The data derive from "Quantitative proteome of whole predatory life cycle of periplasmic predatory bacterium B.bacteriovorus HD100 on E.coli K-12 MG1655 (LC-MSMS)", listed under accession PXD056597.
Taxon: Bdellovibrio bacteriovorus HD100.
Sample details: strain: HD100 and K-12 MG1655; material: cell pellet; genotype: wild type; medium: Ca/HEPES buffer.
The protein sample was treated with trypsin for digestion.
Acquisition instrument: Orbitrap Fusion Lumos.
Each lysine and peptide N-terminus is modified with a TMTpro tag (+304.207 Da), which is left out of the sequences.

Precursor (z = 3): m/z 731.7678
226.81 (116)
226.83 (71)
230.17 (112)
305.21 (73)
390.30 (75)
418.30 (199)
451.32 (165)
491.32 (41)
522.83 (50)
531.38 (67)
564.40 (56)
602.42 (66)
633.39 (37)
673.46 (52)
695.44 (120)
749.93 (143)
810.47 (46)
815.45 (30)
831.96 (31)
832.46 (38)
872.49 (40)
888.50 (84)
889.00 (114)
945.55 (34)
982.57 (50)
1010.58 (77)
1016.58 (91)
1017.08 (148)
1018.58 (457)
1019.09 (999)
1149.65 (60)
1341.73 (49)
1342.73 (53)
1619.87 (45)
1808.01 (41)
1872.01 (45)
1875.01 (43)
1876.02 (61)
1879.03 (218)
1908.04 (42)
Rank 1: IIAATNRPLEDMIK
P(correct): 0.99
Modified residues: only the fixed ones | Chemical formula: C85[13C]14H171N21[15N]4O27S | Matched intensity: 34% | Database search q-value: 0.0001 | Protein: Probable transcriptional regulatory protein zraR (Bd3360, Q6MI19) | Location: 275-288 | Precursor neutral mass: 2192.282 Da | Residues whose order the peaks leave open: T5-R7, P8-E10
Fragment ions: y1 +K 451.32, y2 +I 564.40, y3 +M 695.44, y4 +D 810.47, y7 +PLE 1149.65, y12++ 831.96, y13++ +I 888.50, b1 +I 418.30, b2 +I 531.38, b3 +A 602.42, b4 +A 673.46, b7++ +TNR 522.83, b11++ 749.93, b12++ +M 815.45, a1 390.30, whole tag 305.21, y12++ M+1 832.46, y13++ M+1 889.00